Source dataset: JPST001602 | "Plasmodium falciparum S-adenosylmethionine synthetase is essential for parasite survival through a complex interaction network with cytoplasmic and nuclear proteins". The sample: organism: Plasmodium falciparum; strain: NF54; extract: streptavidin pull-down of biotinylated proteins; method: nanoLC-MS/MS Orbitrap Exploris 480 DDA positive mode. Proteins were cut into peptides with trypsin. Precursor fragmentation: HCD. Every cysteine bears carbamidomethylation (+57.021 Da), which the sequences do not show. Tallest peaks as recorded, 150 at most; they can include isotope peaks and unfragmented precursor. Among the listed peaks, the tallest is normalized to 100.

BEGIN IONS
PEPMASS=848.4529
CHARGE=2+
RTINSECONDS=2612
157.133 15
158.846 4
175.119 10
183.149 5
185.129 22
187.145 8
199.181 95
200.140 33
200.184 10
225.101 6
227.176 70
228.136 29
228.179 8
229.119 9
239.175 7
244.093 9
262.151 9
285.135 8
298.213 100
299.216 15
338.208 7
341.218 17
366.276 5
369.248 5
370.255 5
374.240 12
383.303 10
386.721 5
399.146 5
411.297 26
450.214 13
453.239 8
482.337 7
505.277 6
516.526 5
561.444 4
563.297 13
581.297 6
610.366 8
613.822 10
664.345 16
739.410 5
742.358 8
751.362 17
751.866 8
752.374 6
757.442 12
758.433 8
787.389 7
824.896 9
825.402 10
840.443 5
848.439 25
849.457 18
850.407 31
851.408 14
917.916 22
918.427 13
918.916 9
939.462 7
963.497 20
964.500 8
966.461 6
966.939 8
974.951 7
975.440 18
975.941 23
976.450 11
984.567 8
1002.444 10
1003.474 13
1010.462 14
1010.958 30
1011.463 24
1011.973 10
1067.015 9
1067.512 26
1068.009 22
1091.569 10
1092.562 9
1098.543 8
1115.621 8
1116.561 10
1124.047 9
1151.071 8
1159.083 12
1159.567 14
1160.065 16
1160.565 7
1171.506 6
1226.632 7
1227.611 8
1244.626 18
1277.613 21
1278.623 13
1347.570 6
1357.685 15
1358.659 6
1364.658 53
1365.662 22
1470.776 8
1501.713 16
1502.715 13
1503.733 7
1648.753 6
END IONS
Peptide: (-17.03)-QILDQMNIFHVNLK, strong, 90%
Modified residues: cyclisation to pyroglutamate on the N-terminus
Elemental formula: C77H122N20O21S
Monoisotopic mass: 1694.8814 Da
Mass error: +5.8 ppm
Backbone bonds with an ion: 7 of 13
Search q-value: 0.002
Observed mass: 1694.891 Da
Stretches of unproven order: Q1-L3, N7-I8, H10-V11, N12-K14
Annotation:
y3 374.240
y6 757.442
y10-NH3 2+ 613.822
b4 453.239
y8 984.567
y5 610.366
y9 1115.621
y10-NH3 1226.632
b3 338.208
b8 939.462
b5 581.297
Further peaks fit a co-eluting peptide: LIALLANGEFHSGEQLGETLGMSR, 3+, precursor 848.44. Ions: y1 175.119, b2 227.176, y2 262.151, b3 298.213, b4 411.297, y4 450.214, y5 563.297, y6 664.345, y8 850.407, y9 963.497, y12 1277.613, y13 1364.658, y14 1501.713